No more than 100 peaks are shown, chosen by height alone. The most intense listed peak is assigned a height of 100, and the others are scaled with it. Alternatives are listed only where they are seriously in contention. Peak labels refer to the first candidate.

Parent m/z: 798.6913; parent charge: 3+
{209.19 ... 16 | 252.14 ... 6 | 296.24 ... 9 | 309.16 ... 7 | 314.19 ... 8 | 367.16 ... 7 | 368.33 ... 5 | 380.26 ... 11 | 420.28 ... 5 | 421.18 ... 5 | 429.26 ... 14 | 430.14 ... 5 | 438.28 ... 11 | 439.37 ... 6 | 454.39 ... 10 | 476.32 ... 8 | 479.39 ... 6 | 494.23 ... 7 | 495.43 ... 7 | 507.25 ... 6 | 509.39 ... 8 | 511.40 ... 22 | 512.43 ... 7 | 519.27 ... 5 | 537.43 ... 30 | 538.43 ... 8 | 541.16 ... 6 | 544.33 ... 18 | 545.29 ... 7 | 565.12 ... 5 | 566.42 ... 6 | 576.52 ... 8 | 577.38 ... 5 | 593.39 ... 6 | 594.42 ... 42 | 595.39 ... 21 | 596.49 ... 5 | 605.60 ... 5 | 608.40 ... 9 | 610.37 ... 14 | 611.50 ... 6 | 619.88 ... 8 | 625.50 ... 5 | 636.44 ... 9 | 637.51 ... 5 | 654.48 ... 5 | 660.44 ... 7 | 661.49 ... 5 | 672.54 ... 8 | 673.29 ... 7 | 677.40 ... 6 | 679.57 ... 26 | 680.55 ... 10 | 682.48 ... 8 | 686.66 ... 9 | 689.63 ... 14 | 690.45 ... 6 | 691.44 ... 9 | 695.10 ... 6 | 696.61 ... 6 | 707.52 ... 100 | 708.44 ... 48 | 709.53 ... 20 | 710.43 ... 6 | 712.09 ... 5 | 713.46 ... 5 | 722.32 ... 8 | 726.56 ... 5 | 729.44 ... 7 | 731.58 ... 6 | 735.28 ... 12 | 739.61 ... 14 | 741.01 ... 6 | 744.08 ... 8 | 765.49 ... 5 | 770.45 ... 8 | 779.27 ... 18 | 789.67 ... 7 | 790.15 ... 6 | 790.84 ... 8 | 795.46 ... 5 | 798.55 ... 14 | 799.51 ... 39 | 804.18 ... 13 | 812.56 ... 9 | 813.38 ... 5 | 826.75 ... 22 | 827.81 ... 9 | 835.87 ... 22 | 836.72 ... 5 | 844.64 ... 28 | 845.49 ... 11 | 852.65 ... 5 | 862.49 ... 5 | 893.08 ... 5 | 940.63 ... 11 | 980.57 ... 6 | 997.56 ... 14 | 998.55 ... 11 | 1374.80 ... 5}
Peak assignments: 454.39 y4, 511.40 y5, 610.37 y6, 739.61 y7, 940.63 y9, 997.56 y10, 1374.80 y13, 844.64 y16(2+), 209.19 b2, 438.28 b5, 537.43 b6, 594.42 b7, 707.52 b8, 593.39 y6-NH3, 980.57 y10-NH3, 420.28 b5-H2O, 512.43 y5 iso1, 538.43 b6 iso1, 595.39 b7 iso1, 611.50 y6 iso1, 708.44 b8 iso1, 998.55 y10 iso1
Best match: AHGTAVGLPSEDDM[Oxidation]GNSEVGHNAL 99%
Modifications: oxidation on M14 | Elemental formula: C97H152N30O39S | Monoisotopic mass: 2393.0554 Da | Error: -1.4 ppm | Explained intensity: 39% | Specificity: one end was not made by the enzyme | Residues whose order the peaks leave open: A1-H2, G3-A5, P9-E11, D12-M14, N16-S17, H21-L24

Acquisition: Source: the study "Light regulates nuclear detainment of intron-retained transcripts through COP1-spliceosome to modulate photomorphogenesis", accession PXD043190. Taxonomy: Arabidopsis thaliana. The sample: genotype: DCS4 overexpression (Flag tag); treatment: immunoprecipitation bait DCS4 (Flag tag). The digest was prepared with trypsin. Setup: Orbitrap Fusion, HCD. Fragment tolerance: 0.5 m/z.